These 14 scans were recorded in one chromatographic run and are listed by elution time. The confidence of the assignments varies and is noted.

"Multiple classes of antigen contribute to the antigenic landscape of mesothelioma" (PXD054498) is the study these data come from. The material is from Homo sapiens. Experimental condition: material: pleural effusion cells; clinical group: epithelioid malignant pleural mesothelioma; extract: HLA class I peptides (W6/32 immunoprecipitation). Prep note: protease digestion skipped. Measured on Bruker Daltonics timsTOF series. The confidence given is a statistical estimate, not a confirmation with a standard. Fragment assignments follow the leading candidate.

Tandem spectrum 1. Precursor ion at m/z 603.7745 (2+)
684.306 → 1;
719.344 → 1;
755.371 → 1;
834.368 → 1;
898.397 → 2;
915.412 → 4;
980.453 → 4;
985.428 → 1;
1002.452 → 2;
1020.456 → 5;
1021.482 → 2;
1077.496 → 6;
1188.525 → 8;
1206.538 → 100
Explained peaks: 1206.538: parent, 1077.496: y9, 915.412: b8, 1002.452: b9, 898.397: b8-NH3, 985.428: b9-NH3, 719.344: y6, 684.306: b6-NH3, 834.368: y7
Putative peptide: ESRDGRVDSW
Estimated confidence: 90%
Theoretical neutral mass: 1205.5425 Da | Precursor error: -6.7 ppm | Intensity explained: 86% | Bond coverage: 5 of 9 | Order not fixed by the main ion series: S2-R3, G5-D8

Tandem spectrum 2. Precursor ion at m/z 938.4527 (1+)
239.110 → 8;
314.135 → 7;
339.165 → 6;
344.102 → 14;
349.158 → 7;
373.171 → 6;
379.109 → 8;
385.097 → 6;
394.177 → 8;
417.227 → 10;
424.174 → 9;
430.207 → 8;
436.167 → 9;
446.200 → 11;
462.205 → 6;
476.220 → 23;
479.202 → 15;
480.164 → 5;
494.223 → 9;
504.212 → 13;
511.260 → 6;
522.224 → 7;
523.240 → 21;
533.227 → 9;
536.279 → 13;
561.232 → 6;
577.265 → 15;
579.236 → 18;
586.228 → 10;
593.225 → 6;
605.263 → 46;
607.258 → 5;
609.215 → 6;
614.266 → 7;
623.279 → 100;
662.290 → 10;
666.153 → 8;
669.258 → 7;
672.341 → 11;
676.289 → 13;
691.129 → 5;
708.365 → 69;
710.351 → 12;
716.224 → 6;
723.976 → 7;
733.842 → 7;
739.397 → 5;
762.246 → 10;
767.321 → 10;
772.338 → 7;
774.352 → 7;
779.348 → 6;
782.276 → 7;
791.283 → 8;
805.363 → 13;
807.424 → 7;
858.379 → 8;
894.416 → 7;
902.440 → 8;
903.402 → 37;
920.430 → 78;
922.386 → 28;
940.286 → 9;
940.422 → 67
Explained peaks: 623.279: b6, 920.430: parent-H2O, 708.365: y7, 605.263: b6-H2O, 577.265: int. PGHTPS, 504.212: b5-H2O, 536.279: y5-H2O, 417.227: y4, 522.224: b5
Putative peptide: ETPGHTPSL
Estimated confidence: 90%
Theoretical neutral mass: 937.4505 Da | Precursor error: -5.4 ppm | Intensity explained: 37% | Bond coverage: 3 of 8 | Order not fixed by the main ion series: E1-T2, P3-H5, P7-L9

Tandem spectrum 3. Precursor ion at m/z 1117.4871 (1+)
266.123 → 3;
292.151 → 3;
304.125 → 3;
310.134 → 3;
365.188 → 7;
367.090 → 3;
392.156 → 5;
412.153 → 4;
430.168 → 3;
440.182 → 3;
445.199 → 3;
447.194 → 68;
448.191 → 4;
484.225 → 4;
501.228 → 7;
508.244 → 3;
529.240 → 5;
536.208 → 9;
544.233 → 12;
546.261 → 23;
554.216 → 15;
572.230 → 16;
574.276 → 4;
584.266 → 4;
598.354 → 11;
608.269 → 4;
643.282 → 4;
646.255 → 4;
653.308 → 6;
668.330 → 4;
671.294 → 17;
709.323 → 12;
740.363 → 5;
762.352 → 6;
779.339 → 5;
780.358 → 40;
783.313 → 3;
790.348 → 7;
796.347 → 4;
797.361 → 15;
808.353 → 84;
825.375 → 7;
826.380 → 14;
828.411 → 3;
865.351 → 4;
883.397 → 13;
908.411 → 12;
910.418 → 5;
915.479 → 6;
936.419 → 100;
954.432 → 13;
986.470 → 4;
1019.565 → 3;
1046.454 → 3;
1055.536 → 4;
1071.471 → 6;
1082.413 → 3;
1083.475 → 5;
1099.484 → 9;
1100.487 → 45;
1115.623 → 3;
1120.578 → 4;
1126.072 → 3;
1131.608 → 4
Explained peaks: 936.419: b8, 808.353: b7, 447.194: y3, 780.358: a7, 546.261: y4, 671.294: b6, 572.230: b5, 554.216: b5-H2O, 883.397: y7, 709.323: y5, 908.411: a8, 544.233: a5, 1099.484: parent-H2O, 790.348: b7-H2O, 365.188: int. VHQ, 529.240: y4-NH3, 779.339: y6-NH3, 448.191: y3 M+1, 796.347: y6, 266.123: int. HQ, 310.134: y2, 1046.454: y8
Putative peptide: AYSSYVHQY
Estimated confidence: 99%
Theoretical neutral mass: 1116.4876 Da | Precursor error: -7.0 ppm | Intensity explained: 65% | Bond coverage: 8 of 8 | Order not fixed by the main ion series: none

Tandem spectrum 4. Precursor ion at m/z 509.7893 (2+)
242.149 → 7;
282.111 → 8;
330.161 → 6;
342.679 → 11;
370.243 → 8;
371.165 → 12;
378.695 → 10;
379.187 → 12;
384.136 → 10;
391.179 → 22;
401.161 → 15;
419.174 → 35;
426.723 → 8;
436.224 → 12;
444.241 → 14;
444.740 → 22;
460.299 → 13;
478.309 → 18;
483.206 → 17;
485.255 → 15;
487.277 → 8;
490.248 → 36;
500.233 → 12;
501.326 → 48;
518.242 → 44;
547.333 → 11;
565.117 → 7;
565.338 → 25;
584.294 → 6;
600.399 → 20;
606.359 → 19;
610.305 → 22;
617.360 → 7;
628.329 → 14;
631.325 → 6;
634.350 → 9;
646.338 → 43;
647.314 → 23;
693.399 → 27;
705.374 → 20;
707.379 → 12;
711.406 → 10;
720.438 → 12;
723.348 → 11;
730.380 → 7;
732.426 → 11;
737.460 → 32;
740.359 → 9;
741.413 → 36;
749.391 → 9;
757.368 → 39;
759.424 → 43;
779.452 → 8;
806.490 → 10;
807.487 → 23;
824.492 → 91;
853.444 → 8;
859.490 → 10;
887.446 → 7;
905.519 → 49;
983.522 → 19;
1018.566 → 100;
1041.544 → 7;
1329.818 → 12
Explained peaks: 1018.566: parent, 824.492: y7, 501.326: y4, 518.242: b5, 646.338: b6, 759.424: b7, 490.248: a5, 741.413: b7-H2O, 419.174: b4, 737.460: y6, 391.179: a4, 600.399: y5, 478.309: int. HVKL, 401.161: b4-H2O, 444.241: b8^2+, 628.329: b6-H2O, 720.438: y6-NH3, 500.233: b5-H2O, 806.490: y7-H2O, 282.111: b3, 370.243: int. KLQ, 242.149: y2-H2O
Putative peptide: GHSHVKLQL
Estimated confidence: 99%
Theoretical neutral mass: 1017.5720 Da | Precursor error: -7.8 ppm | Intensity explained: 53% | Bond coverage: 7 of 8 | Order not fixed by the main ion series: G1-H2

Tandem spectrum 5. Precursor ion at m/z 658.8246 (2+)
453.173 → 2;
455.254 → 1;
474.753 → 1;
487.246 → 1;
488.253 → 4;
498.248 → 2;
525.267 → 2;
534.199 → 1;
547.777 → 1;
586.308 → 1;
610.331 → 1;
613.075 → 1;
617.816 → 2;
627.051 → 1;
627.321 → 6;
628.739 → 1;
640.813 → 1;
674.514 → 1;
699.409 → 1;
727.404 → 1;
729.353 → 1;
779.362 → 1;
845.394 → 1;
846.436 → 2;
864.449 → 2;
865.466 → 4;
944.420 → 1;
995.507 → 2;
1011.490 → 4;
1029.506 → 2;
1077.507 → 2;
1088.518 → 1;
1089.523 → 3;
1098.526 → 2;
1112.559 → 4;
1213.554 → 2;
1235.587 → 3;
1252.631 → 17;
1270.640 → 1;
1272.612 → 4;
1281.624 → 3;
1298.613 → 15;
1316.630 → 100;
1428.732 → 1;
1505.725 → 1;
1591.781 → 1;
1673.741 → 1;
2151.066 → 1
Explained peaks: 1316.630: parent, 1112.559: b9, 1011.490: b8, 846.436: b7-H2O, 864.449: b7, 453.173: y3, 487.246: y7^2+, 610.331: b5-H2O, 845.394: y6, 727.404: b6, 699.409: a6, 547.777: b9-H2O^2+, 455.254: y7-CH4SO^2+, 1088.518: y8
Putative peptide: EVDKRVHM[Oxidation]TW
Estimated confidence: 90%
Theoretical neutral mass: 1315.6343 Da | Precursor error: +0.3 ppm | Intensity explained: 57% | Bond coverage: 7 of 9 | Order not fixed by the main ion series: E1-V2, R5-V6

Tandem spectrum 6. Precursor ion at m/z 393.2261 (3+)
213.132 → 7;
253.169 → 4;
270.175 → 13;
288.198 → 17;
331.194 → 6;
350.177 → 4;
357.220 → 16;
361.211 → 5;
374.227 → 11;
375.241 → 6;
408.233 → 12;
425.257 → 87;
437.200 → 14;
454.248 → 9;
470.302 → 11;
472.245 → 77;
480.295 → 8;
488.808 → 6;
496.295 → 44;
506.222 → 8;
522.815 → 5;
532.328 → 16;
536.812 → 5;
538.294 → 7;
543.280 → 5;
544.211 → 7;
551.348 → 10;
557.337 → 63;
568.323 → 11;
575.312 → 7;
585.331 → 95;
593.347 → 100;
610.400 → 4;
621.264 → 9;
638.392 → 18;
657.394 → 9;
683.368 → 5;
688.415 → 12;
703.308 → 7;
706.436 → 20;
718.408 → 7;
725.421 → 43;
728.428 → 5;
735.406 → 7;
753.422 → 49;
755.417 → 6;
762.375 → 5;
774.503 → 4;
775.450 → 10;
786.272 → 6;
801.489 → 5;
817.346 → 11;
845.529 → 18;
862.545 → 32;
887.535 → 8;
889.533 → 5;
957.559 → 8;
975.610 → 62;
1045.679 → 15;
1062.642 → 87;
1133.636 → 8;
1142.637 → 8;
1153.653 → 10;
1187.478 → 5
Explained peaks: 593.347: y5, 585.331: b5, 1062.642: y9, 425.257: y3, 472.245: b4, 557.337: a5, 975.610: y8, 753.422: b7, 496.295: y4, 725.421: a7, 706.436: y6, 288.198: y2, 357.220: int. SIR, 408.233: y3-NH3, 470.302: int. SIRL, 213.132: y3^2+, 735.406: b7-H2O, 522.815: y9-H2O^2+
Putative peptide: DSIRLPAHLR
Estimated confidence: 99%
Theoretical neutral mass: 1176.6727 Da | Precursor error: -13.8 ppm | Intensity explained: 67% | Bond coverage: 7 of 9 | Order not fixed by the main ion series: I3-R4, L9-R10

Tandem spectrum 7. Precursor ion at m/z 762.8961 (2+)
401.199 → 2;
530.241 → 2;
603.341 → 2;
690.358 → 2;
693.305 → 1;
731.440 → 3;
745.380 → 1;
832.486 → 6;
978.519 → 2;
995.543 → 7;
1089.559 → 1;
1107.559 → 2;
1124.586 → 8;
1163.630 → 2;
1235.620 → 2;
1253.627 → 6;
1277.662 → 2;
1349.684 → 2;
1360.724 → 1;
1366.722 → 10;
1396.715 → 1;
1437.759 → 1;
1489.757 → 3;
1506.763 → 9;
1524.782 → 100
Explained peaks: 1524.782: parent, 1366.722: y11, 1124.586: y9, 995.543: y8, 1253.627: y10, 832.486: y7, 731.440: y6, 603.341: y5, 1107.559: y9-NH3, 1349.684: y11-NH3, 1235.620: y10-H2O, 530.241: b5, 1163.630: b10, 1277.662: b11, 978.519: y8-NH3, 401.199: b4, 693.305: b6, 1437.759: y12
Putative peptide: SALEEYTKKLNTQ
Estimated confidence: 99%
Theoretical neutral mass: 1523.7831 Da | Precursor error: -3.6 ppm | Intensity explained: 90% | Bond coverage: 10 of 12 | Order not fixed by the main ion series: K9-L10, T12-Q13

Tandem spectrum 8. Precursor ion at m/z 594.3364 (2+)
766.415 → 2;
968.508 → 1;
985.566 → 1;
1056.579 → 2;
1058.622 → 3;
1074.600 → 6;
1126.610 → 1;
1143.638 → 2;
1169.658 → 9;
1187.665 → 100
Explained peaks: 1187.665: parent, 1058.622: y9, 766.415: b6-NH3, 1056.579: b9, 968.508: b8-NH3, 985.566: b8
Putative peptide: ERERLVTTAL
Estimated confidence: 90%
Theoretical neutral mass: 1186.6670 Da | Precursor error: -7.4 ppm | Intensity explained: 86% | Bond coverage: 3 of 9 | Order not fixed by the main ion series: R2-T8

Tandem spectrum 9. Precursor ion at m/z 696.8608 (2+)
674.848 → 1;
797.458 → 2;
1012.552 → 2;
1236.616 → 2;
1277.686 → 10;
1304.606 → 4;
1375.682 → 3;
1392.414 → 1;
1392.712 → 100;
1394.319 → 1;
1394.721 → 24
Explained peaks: 1392.712: parent, 1277.686: y10, 1012.552: y8-NH3, 797.458: y6-NH3
Putative peptide: DTFSQQILRER
Estimated confidence: 60%
Other candidates: anything else (prob. 40%)

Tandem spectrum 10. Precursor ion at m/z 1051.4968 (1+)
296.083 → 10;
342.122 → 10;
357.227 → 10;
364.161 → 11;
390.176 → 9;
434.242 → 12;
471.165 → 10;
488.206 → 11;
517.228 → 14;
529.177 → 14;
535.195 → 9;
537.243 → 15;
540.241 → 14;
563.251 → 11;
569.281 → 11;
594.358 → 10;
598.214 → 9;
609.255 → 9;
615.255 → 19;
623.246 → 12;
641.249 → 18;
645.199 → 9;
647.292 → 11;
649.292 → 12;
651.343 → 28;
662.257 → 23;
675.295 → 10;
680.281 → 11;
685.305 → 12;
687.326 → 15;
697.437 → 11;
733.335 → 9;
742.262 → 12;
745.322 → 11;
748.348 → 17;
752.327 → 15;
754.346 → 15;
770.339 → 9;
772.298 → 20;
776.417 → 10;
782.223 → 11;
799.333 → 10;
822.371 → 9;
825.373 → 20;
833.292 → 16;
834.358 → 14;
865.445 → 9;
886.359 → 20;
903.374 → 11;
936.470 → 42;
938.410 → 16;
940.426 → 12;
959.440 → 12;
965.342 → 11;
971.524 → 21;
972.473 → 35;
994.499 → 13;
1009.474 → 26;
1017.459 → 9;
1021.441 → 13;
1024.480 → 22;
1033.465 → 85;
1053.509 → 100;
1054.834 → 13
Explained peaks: 1033.465: parent-H2O, 936.470: y8, 651.343: y5, 748.348: y6-H2O, 647.292: b6, 865.445: y7
Putative peptide: DAVDVFETR
Estimated confidence: 95%
Theoretical neutral mass: 1050.4982 Da | Precursor error: -8.2 ppm | Intensity explained: 18% | Bond coverage: 4 of 8 | Order not fixed by the main ion series: V3-D4, V5-F6, E7-R9

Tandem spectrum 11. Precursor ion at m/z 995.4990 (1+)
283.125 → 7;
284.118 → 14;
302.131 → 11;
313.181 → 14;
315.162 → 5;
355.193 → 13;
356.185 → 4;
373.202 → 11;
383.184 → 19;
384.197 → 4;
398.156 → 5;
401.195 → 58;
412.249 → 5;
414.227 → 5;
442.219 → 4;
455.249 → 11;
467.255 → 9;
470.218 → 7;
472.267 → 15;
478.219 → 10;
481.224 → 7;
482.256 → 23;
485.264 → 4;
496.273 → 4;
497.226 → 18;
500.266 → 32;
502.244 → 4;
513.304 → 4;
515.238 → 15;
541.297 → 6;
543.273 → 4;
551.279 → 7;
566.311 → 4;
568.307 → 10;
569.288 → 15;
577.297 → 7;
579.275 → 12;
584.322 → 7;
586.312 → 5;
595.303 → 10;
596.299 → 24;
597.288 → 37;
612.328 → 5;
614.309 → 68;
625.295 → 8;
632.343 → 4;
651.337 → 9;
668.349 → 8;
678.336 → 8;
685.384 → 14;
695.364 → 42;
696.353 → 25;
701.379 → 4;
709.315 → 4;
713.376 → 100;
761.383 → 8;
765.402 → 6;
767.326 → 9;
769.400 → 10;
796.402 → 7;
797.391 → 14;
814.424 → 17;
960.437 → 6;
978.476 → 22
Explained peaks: 713.376: b7, 614.309: b6, 401.195: b4, 695.364: b7-H2O, 597.288: b6-NH3, 500.266: b5, 696.353: b7-NH3, 596.299: b6-H2O, 482.256: b5-H2O, 978.476: parent-NH3, 383.184: b4-H2O, 814.424: b8, 472.267: a5, 797.391: b8-NH3, 685.384: a7, 313.181: int. VVN, 373.202: a4, 302.131: b3, 478.219: y4-H2O, 595.303: y5, 796.402: b8-H2O, 577.297: y5-H2O, 283.125: y2, 765.402: y7, 315.162: int. NVT, 586.312: a6, 414.227: int. VNVT, 412.249: int. VVNV
Putative peptide: ETAVVNVTY
Estimated confidence: 99%
Theoretical neutral mass: 994.4971 Da | Precursor error: -5.4 ppm | Intensity explained: 69% | Bond coverage: 7 of 8 | Order not fixed by the main ion series: E1-T2

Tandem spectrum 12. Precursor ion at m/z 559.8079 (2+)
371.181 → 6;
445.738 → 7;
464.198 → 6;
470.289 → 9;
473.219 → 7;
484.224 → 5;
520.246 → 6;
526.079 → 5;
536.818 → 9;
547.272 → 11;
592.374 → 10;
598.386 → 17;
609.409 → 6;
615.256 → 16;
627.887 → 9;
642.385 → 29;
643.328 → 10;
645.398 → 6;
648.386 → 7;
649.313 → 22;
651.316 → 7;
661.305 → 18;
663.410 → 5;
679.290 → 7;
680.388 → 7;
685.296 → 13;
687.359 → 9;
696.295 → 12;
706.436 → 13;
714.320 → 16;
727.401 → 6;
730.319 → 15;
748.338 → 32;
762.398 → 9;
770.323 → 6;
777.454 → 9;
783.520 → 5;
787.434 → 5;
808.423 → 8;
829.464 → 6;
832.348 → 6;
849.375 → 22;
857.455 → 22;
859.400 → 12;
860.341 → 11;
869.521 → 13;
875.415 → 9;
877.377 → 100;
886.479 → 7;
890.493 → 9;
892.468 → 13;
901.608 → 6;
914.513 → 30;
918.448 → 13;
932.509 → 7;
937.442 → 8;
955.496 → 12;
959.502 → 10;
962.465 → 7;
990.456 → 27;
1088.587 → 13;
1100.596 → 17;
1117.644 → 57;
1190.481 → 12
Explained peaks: 914.513: b8, 649.313: y5, 890.493: y7, 470.289: b4, 777.454: b7, 762.398: y6
Putative peptide: DLKIHVAHW
Estimated confidence: 90%
Theoretical neutral mass: 1117.6033 Da | Precursor error: -1.8 ppm | Intensity explained: 10% | Bond coverage: 5 of 8 | Order not fixed by the main ion series: D1-L2, H5-A7

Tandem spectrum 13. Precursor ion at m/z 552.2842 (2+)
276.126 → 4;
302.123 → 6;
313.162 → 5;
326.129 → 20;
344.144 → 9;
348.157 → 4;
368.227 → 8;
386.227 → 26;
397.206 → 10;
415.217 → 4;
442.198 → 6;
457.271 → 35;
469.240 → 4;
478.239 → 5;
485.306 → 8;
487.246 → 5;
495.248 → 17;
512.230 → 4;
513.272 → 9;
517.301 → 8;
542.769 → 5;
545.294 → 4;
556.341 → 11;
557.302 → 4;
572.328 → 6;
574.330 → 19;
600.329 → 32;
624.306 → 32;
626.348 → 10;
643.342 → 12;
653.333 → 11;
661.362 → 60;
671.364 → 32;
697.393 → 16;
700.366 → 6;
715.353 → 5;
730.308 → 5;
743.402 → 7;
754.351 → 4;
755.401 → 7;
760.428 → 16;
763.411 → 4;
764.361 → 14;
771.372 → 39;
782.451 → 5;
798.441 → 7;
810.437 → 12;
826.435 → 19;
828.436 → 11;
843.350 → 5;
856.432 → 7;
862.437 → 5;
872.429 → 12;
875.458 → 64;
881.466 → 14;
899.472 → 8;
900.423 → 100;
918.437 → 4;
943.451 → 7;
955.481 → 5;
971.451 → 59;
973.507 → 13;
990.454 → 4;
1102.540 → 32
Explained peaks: 875.458: y8, 661.362: y6, 326.129: b3-H2O, 574.330: y5, 760.428: y7, 881.466: b9-H2O, 643.342: y6-H2O, 810.437: b8-H2O, 828.436: b8, 344.144: b3, 899.472: b9, 517.301: y4, 743.402: y7-NH3, 715.353: b7, 276.126: y2, 512.230: b5-H2O, 557.302: y5-NH3
Putative peptide: EVDVSGKIAW
Estimated confidence: 99%
Theoretical neutral mass: 1102.5659 Da | Precursor error: -10.9 ppm | Intensity explained: 29% | Bond coverage: 8 of 9 | Order not fixed by the main ion series: E1-V2

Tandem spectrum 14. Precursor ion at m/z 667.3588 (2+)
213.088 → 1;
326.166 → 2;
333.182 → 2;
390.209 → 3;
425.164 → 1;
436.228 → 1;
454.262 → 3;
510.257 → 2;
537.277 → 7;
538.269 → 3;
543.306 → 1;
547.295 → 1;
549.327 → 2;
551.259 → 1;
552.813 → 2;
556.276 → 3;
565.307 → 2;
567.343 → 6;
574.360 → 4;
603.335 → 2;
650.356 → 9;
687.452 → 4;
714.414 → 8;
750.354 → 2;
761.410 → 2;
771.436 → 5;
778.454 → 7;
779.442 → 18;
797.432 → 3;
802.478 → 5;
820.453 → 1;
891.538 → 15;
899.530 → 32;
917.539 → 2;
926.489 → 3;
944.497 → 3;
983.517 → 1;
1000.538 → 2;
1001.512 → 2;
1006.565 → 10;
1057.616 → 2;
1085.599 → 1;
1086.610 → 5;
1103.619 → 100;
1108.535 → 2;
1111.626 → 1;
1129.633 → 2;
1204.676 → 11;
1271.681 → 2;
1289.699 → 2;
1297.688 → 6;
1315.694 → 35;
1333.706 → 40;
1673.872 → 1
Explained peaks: 1103.619: y9, 1333.706: parent, 779.442: b7-H2O, 891.538: y7, 1204.676: y10, 1006.565: y8, 650.356: y5, 714.414: int. PDIKLF, 778.454: y6, 537.277: y4, 567.343: int. PDIKL, 1086.610: y9-NH3, 944.497: b8, 390.209: y3, 926.489: b8-H2O, 454.262: int. PDIK, 797.432: b7, 1129.633: b10, 333.182: y2, 565.307: b10^2+, 1001.512: b9, 761.410: y6-NH3, 326.166: int. PDI, 543.306: y9-H2O^2+, 1085.599: y9-H2O, 213.088: b2-H2O, 425.164: b4-H2O, 1111.626: b10-H2O, 983.517: b9-H2O
Putative peptide: ETPDIKLFGKW
Estimated confidence: 99%
Theoretical neutral mass: 1332.7078 Da | Precursor error: -3.6 ppm | Intensity explained: 68% | Bond coverage: 10 of 10 | Order not fixed by the main ion series: none